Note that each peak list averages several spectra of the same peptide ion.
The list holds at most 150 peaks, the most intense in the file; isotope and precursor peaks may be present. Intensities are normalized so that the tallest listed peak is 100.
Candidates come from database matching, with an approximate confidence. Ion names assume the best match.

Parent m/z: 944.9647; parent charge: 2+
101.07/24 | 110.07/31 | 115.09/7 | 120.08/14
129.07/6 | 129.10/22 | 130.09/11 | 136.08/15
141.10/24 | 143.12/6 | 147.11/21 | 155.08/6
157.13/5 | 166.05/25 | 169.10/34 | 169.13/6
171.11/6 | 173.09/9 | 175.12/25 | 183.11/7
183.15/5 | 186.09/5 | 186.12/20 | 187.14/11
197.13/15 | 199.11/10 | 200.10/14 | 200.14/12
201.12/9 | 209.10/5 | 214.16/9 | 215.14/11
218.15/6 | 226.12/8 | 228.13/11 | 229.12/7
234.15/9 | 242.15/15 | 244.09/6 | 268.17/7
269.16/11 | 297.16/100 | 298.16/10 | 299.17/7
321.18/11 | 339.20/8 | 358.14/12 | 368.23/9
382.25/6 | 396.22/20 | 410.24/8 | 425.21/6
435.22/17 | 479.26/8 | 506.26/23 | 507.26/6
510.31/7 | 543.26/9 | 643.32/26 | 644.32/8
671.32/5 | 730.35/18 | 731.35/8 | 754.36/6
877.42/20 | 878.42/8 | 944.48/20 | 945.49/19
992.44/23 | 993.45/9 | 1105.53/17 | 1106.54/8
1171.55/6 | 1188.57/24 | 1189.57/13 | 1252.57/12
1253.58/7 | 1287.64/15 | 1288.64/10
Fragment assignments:
y1 +K 147.11
y2 +S 234.15
y3 +S 321.18
y4 +N 435.22
y5 +A 506.26
y6 +H 643.32
y7 +S 730.35
y8 +F 877.42
y9 +D 992.44
y10 +I 1105.53
y11 +M(+15.99) 1252.57
b2 +AG 129.07
b3 +L 242.15
b4 +P 339.20
b5 +A 410.24
y1-18 129.10
y1-17 130.09
y11-64 1188.57
y12-64 1287.64
a2 101.07
a3 214.16
a5 382.25
int(GLP) 268.17
int(PAQ) 297.16
int(AQV) 299.17
int(PAQV) 396.22
int(PAQVM(+15.99)) 543.26
immonium H 110.07
immonium F 120.08
int(PAQ) isotope 298.16
y5 isotope 507.26
y6 isotope 644.32
y7 isotope 731.35
y8 isotope 878.42
y9 isotope 993.45
y10 isotope 1106.54
y11-64 isotope 1189.57
y11 isotope 1253.58
y12-64 isotope 1288.64
Possible sequences:
* AGLPAQVM(+15.99)IDFSHANSSK (confidence 0.99)
Mods: oxidation on M8
Monoisotopic mass: 1887.9149 Da
Cleavages seen: 15 of 17
Species: Escherichia coli

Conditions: The analysed material came from Escherichia coli. Fragmentation used: HCD.